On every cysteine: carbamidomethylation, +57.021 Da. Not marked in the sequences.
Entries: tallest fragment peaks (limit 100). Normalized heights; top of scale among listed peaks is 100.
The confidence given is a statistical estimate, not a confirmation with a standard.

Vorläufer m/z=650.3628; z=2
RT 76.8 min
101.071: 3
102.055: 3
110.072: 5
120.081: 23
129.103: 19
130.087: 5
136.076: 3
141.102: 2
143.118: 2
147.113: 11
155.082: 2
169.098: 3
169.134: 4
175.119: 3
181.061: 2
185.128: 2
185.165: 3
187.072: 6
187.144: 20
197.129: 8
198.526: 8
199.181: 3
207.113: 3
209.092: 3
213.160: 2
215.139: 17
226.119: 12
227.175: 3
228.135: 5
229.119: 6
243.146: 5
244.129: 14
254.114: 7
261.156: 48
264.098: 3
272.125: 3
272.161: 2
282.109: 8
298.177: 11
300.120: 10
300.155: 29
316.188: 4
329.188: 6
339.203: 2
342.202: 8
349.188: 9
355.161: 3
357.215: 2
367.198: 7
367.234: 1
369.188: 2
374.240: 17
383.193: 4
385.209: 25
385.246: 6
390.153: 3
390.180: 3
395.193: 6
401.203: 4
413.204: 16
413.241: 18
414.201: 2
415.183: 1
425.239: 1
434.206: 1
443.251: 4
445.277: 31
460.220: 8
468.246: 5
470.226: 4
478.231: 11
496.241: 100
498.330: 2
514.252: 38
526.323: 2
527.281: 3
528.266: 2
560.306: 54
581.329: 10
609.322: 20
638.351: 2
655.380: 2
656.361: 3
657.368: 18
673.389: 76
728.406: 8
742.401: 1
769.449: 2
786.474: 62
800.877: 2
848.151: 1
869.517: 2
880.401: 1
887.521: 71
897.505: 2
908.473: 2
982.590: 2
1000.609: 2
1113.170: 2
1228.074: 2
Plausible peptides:
#1 (pyro)-QSTLTLLDALNK, secure
Formula: C57H98N14O20 | Calculated monoisotopic mass: 1298.7082 Da | Precursor error: +2.2 ppm | Intensity explained: 78% | Bonds covered: 9 of 11 | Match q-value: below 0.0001 | From protein: SpoIIE family protein phosphatase (FUT82_07455, A0A0B7GYD6) | Precursor neutral mass: 1298.711 Da
Peaks accounted for:
b_5-18: 496.24
y_6: 673.39
y_8: 887.52
y_7: 786.47
y_5: 560.31
y_2: 261.16
b_5: 514.25
y_4: 445.28
internal LDA: 300.16
a_4: 385.21
internal TL-28: 187.14
b_6-18: 609.32
y_1-18: 129.10
internal LLDA: 413.24
y_3: 374.24
internal TL: 215.14
b_4: 413.20
y_2-17: 244.13
y_1: 147.11
internal TLT-18: 298.18
b_3: 300.12
internal TL-18: 197.13
b_3-18: 282.11
internal LLD: 342.20
internal LD: 229.12
internal DA: 187.07
b_4-18: 395.19
internal LN: 228.14
y_2-18: 243.15
y_1-17: 130.09
internal TLT: 316.19
internal TLLD: 443.25
internal LL-28: 199.18
internal LL: 227.18
Imm-Q: 101.07
a_3: 272.13
y_6-17: 656.36
y_6-18: 655.38
y_7-17: 769.45
internal AL: 185.13
y_9: 1000.61
b_2-18: 181.06
b_9-18: 908.47
y_3-17: 357.22
y_8-18: 869.52
y_9-18: 982.59
internal DALN: 414.20

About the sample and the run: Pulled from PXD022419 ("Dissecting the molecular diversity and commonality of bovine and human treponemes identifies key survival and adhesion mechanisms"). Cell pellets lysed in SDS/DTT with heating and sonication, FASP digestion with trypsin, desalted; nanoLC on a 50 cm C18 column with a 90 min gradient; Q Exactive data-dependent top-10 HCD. Recorded for this sample: organism: Treponema phagedenis; material: cell pellet. Peptides were generated by digestion with trypsin. The experiment used Q Exactive as its mass spectrometer.